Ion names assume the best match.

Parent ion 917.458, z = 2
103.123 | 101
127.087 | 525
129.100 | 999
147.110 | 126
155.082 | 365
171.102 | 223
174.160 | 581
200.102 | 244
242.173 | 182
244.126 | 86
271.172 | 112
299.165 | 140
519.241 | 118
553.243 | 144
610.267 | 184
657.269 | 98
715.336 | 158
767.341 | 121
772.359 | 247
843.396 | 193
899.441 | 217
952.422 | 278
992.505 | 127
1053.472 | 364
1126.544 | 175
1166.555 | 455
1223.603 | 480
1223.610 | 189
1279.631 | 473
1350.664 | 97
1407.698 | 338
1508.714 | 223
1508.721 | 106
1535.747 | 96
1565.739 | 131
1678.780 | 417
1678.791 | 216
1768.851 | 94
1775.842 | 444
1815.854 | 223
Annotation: 147.110 (y1), 767.341 (y7), 952.422 (y9), 1053.472 (y10), 1166.555 (y11), 1279.631 (y12), 1350.664 (y13), 1407.698 (y14), 1535.747 (y15), 200.102 (b3), 129.100 (y1-H2O)
Interpretation: GAAVQGAILTGQSTSDETK
Assignment confidence: 0.99
Close rivals: n/a
PTMs: none
Elemental formula: C75H128N22O31
Monoisotopic mass: 1832.9116 Da
Share of listed intensity explained: 36%
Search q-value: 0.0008
Termini: one end was not made by the enzyme

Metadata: Cleaved with trypsin.